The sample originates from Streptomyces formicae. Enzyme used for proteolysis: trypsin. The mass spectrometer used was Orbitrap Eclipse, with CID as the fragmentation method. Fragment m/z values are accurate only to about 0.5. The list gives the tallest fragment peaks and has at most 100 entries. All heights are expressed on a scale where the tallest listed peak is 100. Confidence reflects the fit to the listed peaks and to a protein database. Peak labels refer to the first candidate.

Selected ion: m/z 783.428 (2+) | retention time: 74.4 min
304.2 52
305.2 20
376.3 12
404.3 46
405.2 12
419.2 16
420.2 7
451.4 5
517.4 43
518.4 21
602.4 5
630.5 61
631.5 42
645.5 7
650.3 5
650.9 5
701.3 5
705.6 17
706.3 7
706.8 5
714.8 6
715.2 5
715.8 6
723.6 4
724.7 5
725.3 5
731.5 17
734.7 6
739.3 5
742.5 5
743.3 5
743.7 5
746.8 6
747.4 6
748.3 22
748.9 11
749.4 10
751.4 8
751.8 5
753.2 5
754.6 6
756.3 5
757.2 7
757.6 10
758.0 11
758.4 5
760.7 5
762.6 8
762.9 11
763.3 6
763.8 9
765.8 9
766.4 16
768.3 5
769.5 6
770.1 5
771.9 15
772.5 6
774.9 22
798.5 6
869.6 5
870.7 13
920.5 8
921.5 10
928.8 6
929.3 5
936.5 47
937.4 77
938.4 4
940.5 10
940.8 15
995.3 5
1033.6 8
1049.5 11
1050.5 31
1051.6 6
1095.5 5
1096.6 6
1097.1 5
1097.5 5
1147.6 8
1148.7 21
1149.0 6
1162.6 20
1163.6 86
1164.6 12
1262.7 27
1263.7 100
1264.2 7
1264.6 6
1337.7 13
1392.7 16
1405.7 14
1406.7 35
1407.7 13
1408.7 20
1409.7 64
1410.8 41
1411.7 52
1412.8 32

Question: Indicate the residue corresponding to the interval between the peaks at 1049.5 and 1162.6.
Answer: The step is 113.1; leucine or isoleucine (L/I) has residue mass 113.1 and matches it.

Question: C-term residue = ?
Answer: R = arginine.

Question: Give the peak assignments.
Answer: 304.2: y_2, 419.2: y_3, 768.3: y_6, 936.5: y_8, 1049.5: y_9, 1162.6: y_10, 404.3: b_1, 517.4: b_2, 630.5: b_3, 798.5: b_5, 869.6: b_6, 1147.6: b_8, 1262.7: b_9, 751.4: y_6-NH3, 376.3: a_1, 405.2: b_1 iso1

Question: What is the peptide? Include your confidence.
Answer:
1. [TMTpro]-VLLPAAYDDER - 99%

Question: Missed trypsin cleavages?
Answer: No site was missed.

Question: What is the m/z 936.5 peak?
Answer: Peak m/z 936.5 -> y_8: the last 8 residues (PAAYDDER), charge 1+.

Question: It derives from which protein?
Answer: DNA polymerase III subunit gamma/tau (dnaX, A0A291QBS3), residues 371 to 381.

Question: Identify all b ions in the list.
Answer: b1, b2, b3, b5, b6, b8 and b9.